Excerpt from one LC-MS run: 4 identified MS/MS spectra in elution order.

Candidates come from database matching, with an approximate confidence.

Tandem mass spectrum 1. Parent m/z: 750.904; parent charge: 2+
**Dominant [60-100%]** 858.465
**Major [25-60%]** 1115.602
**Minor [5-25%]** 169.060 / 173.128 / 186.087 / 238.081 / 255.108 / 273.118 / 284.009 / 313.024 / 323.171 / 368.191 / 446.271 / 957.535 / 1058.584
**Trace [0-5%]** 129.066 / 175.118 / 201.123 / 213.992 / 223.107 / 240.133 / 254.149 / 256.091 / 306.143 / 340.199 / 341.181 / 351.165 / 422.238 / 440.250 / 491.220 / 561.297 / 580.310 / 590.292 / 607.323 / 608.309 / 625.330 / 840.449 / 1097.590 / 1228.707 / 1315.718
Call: GQSIGTVPTVDLASR
ID confidence: 99%
PTMs: none; Residues whose order the peaks leave open: G1-Q2, P8-V10, L12-S14
Peaks accounted for: y8 (858.465) | y11 (1115.602) | b3-H2O (255.108) | y4 (446.271) | b2 (186.087) | y9 (957.535) | y10 (1058.584) | b3 (273.118) | b2-NH3 (169.060) | internal-SI-CO (173.128) | b4-H2O (368.191) | y11-H2O (1097.590) | y8-H2O (840.449) | y5 (561.297) | y1 (175.118) | b7-H2O (625.330) | internal-SI (201.123) | b3-NH3 (256.091) | y13 (1315.718)

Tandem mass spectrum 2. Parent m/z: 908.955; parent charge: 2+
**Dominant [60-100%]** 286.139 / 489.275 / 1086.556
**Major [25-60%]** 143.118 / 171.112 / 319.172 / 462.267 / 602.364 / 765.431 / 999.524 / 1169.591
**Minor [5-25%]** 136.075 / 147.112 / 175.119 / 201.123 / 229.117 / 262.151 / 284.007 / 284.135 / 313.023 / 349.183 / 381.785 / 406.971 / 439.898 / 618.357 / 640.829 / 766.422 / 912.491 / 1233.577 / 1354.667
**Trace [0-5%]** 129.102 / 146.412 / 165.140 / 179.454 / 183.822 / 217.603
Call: AVDLGQM(ox)SSFYIGLGSR
ID confidence: 90%
PTMs: oxidation on M7; Residues whose order the peaks leave open: A1-V2, L4-M7, G13-L14
Peaks accounted for: y5 (489.275) | y10 (1086.556) | b3 (286.139) | y7 (765.431) | y6 (602.364) | y3 (319.172) | y11-CH4SO (1169.591) | y9 (999.524) | b2 (171.112) | a2 (143.118) | y8 (912.491) | y13-CH4SO (1354.667) | internal-DL-CO (201.123) | y1 (175.119) | internal-DL (229.117) | y2 (262.151) | imm. Y (136.075)

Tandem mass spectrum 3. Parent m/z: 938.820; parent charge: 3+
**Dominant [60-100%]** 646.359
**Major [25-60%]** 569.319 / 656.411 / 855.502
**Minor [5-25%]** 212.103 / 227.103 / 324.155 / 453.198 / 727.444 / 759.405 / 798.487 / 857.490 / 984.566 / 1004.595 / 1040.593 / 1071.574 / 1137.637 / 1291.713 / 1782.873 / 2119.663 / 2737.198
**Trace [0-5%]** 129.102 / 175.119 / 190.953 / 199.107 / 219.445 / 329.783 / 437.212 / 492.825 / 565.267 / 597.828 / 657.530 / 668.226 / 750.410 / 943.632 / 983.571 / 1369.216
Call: LPPEATYSLVPEPEPGPGGAGAAPLGTLR
ID confidence: 90%
PTMs: none; Residues whose order the peaks leave open: L1-V10, P11-E12, P13-E14, G19-A20, P24-L28
Peaks accounted for: y15^2 (646.359) | y13^2 (569.319) | y6 (656.411) | y9 (855.502) | y7 (727.444) | b10 (1071.574) | internal-PE (227.103) | y8 (798.487) | y17^2 (759.405) | y13 (1137.637) | y15 (1291.713) | y12 (1040.593) | internal-GPG (212.103) | internal-PPE (324.155) | internal-PEPE (453.198) | y17-H2O^2 (750.410) | y11 (983.571) | internal-PGPGGA (437.212) | y14^2 (597.828) | internal-PE-CO (199.107) | y1 (175.119)

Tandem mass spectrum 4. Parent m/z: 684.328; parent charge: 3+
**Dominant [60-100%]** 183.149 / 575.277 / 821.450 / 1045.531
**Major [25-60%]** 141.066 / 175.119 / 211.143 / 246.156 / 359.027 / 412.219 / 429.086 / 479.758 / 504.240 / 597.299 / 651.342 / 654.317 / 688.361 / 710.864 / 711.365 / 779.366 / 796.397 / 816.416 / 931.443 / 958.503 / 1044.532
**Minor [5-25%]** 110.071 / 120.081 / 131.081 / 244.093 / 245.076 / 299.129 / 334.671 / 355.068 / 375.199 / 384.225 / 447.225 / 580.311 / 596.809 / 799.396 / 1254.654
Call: GTEDEVIDFSHGLALYER
ID confidence: 99%
PTMs: none; Residues whose order the peaks leave open: G1-V6, G12-L13, L15-E17
Peaks accounted for: y9 (1045.531) | y7 (821.450) | y1 (175.119) | y12^2+i (711.365) | y5 (651.342) | y12^2 (710.864) | y14-NH3^2 (816.416) | y8^2 (479.758) | y8 (958.503) | y11^2 (654.317) | b2-H2O (141.066) | y10^2 (596.809) | y4 (580.311) | imm. F (120.081) | a2 (131.081) | imm. H (110.071)

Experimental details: In terms of species, the sample is from Homo sapiens. The fragmentation method was HCD.